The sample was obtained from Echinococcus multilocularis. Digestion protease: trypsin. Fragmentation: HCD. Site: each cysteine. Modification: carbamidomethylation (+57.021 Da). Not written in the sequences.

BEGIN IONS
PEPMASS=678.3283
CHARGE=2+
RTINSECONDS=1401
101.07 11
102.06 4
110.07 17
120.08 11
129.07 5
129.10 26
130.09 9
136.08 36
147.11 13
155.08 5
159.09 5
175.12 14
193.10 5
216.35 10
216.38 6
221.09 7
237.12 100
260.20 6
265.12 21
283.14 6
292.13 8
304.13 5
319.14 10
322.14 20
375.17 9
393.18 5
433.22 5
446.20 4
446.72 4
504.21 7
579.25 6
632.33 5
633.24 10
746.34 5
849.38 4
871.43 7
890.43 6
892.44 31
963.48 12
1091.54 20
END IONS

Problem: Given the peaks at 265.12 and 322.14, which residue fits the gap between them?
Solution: The interval measures 57.02 and matches glycine (G), residue mass 57.02.

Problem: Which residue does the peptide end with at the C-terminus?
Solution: The residue is lysine (K).

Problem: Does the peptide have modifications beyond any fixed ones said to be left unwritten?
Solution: No, nothing to report.

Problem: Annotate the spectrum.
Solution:
237.12: a2
136.08: imm Y
892.44: y7
129.10: y1-H2O
265.12: b2
322.14: b3
1091.54: y10
147.11: y1
963.48: y8
101.07: GA-CO internal
375.17: b4-H2O
130.09: y1-NH3
292.13: YGA internal
221.09: YG internal
504.21: PYNE internal
260.20: y2
129.07: GA internal
632.33: y5
193.10: YG-CO internal
393.18: b4
304.13: b3-H2O
746.34: PYNEEI internal
446.72: y7++
102.06: imm E
446.20: b5-H2O

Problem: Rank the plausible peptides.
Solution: TYGAAPYNEEIK (prob. 99%)

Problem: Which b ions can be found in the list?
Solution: b2, b3 and b4.